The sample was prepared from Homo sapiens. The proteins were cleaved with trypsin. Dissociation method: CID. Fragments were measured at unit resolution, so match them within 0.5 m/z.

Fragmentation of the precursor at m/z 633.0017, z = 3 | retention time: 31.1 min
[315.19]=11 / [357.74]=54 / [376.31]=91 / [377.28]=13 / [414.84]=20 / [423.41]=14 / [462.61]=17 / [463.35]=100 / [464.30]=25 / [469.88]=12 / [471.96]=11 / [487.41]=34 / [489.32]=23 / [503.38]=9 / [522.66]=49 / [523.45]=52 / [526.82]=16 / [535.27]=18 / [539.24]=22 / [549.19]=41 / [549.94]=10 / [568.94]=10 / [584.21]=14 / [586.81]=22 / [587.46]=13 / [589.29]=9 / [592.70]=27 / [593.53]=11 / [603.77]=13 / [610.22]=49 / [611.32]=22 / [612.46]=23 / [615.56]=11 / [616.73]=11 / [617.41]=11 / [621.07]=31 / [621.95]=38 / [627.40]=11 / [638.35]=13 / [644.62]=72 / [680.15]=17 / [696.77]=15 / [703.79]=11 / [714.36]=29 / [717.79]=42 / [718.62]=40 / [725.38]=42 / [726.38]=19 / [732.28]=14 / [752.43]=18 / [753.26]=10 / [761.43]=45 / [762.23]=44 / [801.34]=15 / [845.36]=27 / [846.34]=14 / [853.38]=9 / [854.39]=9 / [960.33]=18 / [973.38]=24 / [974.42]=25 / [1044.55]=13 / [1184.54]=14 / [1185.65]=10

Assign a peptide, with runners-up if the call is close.
#1 (tmt)-MQDQLQAQDFSK(tmt) 99%

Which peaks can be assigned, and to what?
y1 at 376.31, y1 iso1 at 377.28, y6 2+ at 462.61, y2 at 463.35, y2 iso1 at 464.30, b6 2+ at 487.41, b2 at 489.32, b7 2+ at 522.66, y7 2+ at 526.82, b8 2+ at 586.81, y3 at 610.22, y3 iso1 at 611.32, b9 2+ at 644.62, b4-H2O at 714.36, b10 2+ at 717.79, y4 at 725.38, y4 iso1 at 726.38, b4 at 732.28, b11 2+ at 761.43, b5 at 845.36, b5 iso1 at 846.34, y5 at 853.38, b6 at 973.38, b7 at 1044.55

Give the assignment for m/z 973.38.
m/z 973.38, ion b6, the first 6 residues (MQDQLQ), charge 1+.

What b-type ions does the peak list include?
b2, b4, b5, b6, b7, b8, b9, b10 and b11.

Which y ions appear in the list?
y1, y2, y3, y4, y5, y6 and y7.